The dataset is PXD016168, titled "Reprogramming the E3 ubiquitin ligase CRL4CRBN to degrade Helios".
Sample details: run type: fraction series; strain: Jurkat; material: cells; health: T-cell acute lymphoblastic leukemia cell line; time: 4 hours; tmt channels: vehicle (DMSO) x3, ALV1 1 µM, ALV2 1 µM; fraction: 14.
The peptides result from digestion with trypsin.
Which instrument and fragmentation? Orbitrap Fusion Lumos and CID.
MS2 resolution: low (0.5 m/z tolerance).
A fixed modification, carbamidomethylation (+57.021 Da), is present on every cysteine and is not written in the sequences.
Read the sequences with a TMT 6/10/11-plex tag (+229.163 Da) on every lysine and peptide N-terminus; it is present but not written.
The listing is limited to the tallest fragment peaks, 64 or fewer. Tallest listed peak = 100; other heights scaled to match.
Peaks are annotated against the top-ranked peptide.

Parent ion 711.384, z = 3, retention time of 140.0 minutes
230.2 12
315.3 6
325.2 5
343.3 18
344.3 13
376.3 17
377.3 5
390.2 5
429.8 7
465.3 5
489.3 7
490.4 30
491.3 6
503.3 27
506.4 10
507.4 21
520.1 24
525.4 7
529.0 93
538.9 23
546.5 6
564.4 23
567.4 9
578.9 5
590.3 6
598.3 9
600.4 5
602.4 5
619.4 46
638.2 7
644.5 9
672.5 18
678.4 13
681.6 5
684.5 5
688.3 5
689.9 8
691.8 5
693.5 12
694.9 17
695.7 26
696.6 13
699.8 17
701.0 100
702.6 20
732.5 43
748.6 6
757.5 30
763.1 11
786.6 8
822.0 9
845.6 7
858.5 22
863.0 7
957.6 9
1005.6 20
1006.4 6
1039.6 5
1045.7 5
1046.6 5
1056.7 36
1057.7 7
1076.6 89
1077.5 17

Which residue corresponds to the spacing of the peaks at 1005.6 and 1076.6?
A gap of 71.0 fits alanine (A), residue mass 71.0.

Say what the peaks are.
376.3 = y1 | 490.4 = y2 | 619.4 = y3 | 732.5 = y4 | 1056.7 = y7 | 529.0 = y7 2+ | 564.4 = y8 2+ | 638.2 = y9 2+ | 694.9 = y11 2+ | 858.5 = b7 | 1005.6 = b8 | 503.3 = b8 2+ | 1076.6 = b9 | 538.9 = b9 2+ | 644.5 = b11 2+ | 701.0 = b12 2+ | 757.5 = b13 2+ | 822.0 = b14 2+ | 602.4 = y3-NH3 | 1039.6 = y7-NH3 | 598.3 = b4-NH3 | 748.6 = b13-H2O 2+ | 377.3 = y1 M+1 | 491.3 = y2 M+1 | 1006.4 = b8 M+1 | 1057.7 = y7 M+1 | 1077.5 = b9 M+1

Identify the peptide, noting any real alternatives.
  NVGDEGGFAPNILENK [99%]

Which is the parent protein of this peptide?
Alpha-enolase (ENO1, P06733), residues 206 to 221.

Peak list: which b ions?
b7, b8, b9, b11, b12, b13 and b14.